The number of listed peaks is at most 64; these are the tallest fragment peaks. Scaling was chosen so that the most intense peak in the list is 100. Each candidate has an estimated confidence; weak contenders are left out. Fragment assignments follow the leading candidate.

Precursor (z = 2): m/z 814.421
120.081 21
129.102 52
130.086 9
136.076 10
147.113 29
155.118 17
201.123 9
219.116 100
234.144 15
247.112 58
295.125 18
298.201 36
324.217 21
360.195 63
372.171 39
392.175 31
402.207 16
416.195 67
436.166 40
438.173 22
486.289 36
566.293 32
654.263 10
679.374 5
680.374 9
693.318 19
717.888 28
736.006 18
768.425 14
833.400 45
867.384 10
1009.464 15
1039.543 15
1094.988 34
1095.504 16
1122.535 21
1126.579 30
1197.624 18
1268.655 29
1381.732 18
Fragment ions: 147.113 is y1, 768.425 is y6, 1039.543 is y9, 1126.579 is y10, 1197.624 is y11, 1268.655 is y12, 1381.732 is y13, 247.112 is b2, 360.195 is b3, 129.102 is y1-H2O, 130.086 is y1-NH3, 219.116 is a2
Sequences that fit: {"M[Oxidation]VLAASGVDHEELLK": "confident"}
Mods: oxidation on M1; Elemental formula: C70H118N18O24S; Backbone bonds with an ion: 7 of 14; Measured neutral mass: 1626.827 Da; Residues the ladder does not order: M1-V2, G7-D9, H10-L14

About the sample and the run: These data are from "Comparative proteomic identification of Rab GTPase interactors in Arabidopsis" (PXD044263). Origin (species): Arabidopsis thaliana. The sample: strain: Col-0; material: roots; treatment: naphthyl acetic acid; dose: 5 µM; time: 3 days after treatment (17 days growth); medium: 0.3x Murashige and Skoog, 1% sucrose, liquid; extract: anti-GFP co-immunoprecipitation of crosslinked microsomes. The protease here was trypsin. The instrument was Q Exactive.